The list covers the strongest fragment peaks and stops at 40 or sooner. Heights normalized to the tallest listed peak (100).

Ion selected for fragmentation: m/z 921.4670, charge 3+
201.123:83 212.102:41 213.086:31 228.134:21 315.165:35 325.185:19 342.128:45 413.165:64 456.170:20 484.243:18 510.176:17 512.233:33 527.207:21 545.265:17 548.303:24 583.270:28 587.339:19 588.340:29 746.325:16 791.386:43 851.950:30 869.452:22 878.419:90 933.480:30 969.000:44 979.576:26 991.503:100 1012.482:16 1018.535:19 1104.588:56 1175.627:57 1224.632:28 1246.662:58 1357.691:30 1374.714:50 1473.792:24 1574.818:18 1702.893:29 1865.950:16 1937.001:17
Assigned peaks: y4 at 548.303 | y7 at 791.386 | y8 at 878.419 | y9 at 991.503 | y10 at 1104.588 | y11 at 1175.627 | y12 at 1246.662 | y13 at 1374.714 | y14 at 1473.792 | y17 at 1702.893 | y17²⁺ at 851.950 | y18 at 1865.950 | y18²⁺ at 933.480 | y19 at 1937.001 | y19²⁺ at 969.000 | y20²⁺ at 1018.535 | b2 at 201.123 | b3 at 315.165 | y13-NH3 at 1357.691 | internal NP at 212.102 | internal PD at 213.086 | internal IN at 228.134 | internal INP at 325.185 | internal PDE at 342.128 | internal PDEA at 413.165 | internal NPDE at 456.170 | internal PDEAV at 512.233 | internal PDEAVA at 583.270
Proposed peptide: SINPDEAVAYGATVQAAILSGADKSE[Carbamidomethyl]K
Confidence in the match: 55%
Other candidates: SINPDEAVAYGATVQAAILSGADK[Carbamidomethyl]SEK - 15%
The site of the modification is ambiguous.

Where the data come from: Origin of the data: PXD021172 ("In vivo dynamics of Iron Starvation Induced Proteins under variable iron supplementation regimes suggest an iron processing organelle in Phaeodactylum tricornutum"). The origin of the sample is Phaeodactylum tricornutum. Recorded for this sample: material: cells. The proteins were cleaved with trypsin. Analysis was carried out on Q Exactive Plus.